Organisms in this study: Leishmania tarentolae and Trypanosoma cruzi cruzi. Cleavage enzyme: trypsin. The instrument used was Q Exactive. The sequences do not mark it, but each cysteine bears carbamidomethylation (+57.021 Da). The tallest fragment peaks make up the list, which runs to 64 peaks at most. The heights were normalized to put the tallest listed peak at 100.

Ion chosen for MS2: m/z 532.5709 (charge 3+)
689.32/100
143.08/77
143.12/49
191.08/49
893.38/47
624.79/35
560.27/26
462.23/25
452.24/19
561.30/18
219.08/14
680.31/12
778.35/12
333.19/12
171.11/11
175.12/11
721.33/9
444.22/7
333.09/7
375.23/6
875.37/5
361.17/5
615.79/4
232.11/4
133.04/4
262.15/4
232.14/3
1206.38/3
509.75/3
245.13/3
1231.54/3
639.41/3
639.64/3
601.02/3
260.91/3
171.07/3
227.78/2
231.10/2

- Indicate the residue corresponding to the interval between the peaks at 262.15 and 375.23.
  The gap comes to 113.08. The residue that fits is leucine or isoleucine (L/I), residue mass 113.08.

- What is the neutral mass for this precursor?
  Neutral mass = 3 × (m/z − 1.00728) = 1594.691 Da.

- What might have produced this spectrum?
    SMEETDNEREISR - 99%

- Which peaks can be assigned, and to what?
  * 175.12 = y1
* 191.08 = a2
* 219.08 = b2
* 231.10 = int(ET)
* 245.13 = y2-NH3
* 262.15 = y2
* 375.23 = y3
* 452.24 = y7 2+
* 509.75 = y8 2+
* 560.27 = y9 2+
* 615.79 = y10-H2O 2+
* 624.79 = y10 2+
* 680.31 = y11-H2O 2+
* 689.32 = y11 2+